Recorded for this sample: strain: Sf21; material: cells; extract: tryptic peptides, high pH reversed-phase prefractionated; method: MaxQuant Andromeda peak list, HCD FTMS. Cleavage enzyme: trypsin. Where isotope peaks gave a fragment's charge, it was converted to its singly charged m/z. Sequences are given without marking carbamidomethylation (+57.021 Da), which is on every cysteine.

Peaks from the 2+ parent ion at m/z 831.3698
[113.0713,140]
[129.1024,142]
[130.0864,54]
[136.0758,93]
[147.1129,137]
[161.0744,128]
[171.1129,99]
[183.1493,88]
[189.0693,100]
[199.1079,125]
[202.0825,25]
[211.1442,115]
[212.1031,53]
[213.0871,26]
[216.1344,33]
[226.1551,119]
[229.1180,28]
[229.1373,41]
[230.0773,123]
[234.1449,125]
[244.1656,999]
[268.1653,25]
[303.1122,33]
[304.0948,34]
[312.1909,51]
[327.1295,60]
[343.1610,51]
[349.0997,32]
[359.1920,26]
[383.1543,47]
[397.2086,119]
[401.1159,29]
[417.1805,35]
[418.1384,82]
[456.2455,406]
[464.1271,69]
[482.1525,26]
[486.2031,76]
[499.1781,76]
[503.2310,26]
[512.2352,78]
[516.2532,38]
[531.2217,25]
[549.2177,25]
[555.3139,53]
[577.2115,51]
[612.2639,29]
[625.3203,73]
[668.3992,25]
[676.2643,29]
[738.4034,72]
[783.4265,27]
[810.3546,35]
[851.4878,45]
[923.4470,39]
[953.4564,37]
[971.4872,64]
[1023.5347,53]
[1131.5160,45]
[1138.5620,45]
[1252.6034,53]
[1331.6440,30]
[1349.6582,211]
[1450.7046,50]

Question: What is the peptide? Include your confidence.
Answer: GMNDLCGMDLVPDPK
P(correct): 99%
Not ruled out: -

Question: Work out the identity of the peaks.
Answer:
147.11  y1
244.17  y2
359.19  y3
456.25  y4
555.31  y5
668.40  y6
783.43  y7
971.49  y9
1131.52  y10
189.07  b2
303.11  b3
418.14  b4
531.22  b5
129.10  y1-18
130.09  y1-17
226.16  y2-18
401.12  b4-17
161.07  a2
503.23  a5
202.08  int. ND-28
213.09  int. PD
229.12  int. DL
230.08  int. ND
304.09  int. GMD
343.16  int. NDL
349.10  int. CGM
417.18  int. GMDL
464.13  int. CGMD

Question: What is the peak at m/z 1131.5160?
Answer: The identity of the m/z 1131.5160 peak is y10: the last 10 residues (CGMDLVPDPK), charge 1+.

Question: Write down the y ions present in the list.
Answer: y1, y2, y3, y4, y5, y6, y7, y9 and y10.

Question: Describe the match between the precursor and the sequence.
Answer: The calculated m/z equals 831.3702; accordingly, the error equals -0.5 ppm.

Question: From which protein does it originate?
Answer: Cytochrome c oxidase subunit 5A, mitochondrial (LOC118277736, A0A2H1VMS2, Spodoptera frugiperda), residues 63 to 77.